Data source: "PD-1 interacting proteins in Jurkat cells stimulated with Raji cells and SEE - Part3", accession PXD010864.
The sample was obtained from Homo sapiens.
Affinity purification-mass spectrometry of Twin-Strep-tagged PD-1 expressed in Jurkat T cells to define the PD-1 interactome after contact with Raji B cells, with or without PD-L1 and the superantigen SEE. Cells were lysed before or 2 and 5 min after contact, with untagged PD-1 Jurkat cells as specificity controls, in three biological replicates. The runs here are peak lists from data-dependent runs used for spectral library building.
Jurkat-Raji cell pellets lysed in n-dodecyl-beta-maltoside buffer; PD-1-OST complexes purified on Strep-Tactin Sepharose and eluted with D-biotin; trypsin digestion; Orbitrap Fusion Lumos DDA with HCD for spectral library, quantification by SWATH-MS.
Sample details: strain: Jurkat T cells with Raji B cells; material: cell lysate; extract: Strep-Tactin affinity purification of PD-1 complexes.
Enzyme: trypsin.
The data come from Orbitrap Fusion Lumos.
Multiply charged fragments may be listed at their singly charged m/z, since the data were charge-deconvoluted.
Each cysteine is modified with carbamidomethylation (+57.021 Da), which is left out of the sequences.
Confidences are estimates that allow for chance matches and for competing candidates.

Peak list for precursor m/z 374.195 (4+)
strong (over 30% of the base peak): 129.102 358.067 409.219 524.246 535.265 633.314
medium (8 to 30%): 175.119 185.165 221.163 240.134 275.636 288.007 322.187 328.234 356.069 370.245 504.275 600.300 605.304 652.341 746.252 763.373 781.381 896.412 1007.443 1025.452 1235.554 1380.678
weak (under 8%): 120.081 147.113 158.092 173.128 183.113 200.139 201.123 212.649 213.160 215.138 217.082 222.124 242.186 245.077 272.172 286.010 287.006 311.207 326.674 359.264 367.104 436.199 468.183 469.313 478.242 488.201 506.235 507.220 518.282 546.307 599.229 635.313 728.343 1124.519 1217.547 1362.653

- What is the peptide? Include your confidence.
  LKQVEDEKN[Deamidated]SFR, 0.99

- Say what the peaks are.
  immonium F: 120.081
y(1)-NH3: 158.092
y(1): 175.119
int(ED-CO): 217.082
b(2): 242.186
int(ED): 245.077
y(2): 322.187
y(5)^2: 326.674
b(3): 370.245
y(3): 409.219
b(4): 469.313
int(DEKN[Deamidated]): 488.201
y(4)-H2O: 506.235
y(4)-NH3: 507.220
y(4): 524.246
y(5)-NH3: 635.313
y(5): 652.341
y(6)-H2O: 763.373
y(6): 781.381
y(7): 896.412
y(8)-H2O: 1007.443
y(8): 1025.452
y(9): 1124.519
y(10)-NH3: 1235.554
y(11)-H2O: 1362.653
y(11): 1380.678

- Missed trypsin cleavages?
  After K2 and K8; 2 in total.